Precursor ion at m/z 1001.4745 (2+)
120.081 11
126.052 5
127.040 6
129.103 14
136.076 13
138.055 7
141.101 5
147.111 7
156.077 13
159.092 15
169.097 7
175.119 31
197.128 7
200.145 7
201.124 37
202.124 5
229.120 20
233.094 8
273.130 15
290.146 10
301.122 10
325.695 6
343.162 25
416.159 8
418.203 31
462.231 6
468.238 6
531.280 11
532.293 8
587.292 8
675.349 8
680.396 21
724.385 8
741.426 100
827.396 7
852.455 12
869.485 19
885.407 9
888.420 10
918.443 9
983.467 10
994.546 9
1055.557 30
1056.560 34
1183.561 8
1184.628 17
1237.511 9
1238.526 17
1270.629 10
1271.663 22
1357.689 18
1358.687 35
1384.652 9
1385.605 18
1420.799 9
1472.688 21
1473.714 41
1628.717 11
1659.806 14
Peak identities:
y1 +R: 175.119
y2 +D: 290.146
y3 +Q: 418.203
y4 +I: 531.280
y6 +PL: 741.426
y7 +Q: 869.485
y8 +W: 1055.557
y9 +Q[+0.9840]: 1184.628
y10 +S: 1271.663
y11 +S: 1358.687
y12 +D: 1473.714
y13 +W: 1659.806
b2 +DI: 229.120
b3 +N: 343.162
y6-NH3: 724.385
y7-NH3: 852.455
a2: 201.124
internal NWD: 416.159
imm. W: 159.092
y8 iso1: 1056.560
Potential peptides:
  DINWDSSQ[+0.9840]WQPLIQDR (fair, 80%)
  DINWDSSQWQPLIQDR via the M+1 peak (speculative, 5%)
Protein: Regulator of nonsense transcripts 1 (Upf1, Q9EPU0) | Taxon: Mus musculus

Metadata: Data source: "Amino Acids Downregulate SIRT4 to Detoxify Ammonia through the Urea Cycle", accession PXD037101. Material from Mus musculus was analysed. The sample: material: liver; extract: carbamyl-lysine peptide immunoenrichment. Digestion was done with trypsin. Instrument: Orbitrap Fusion Lumos; fragmentation: HCD.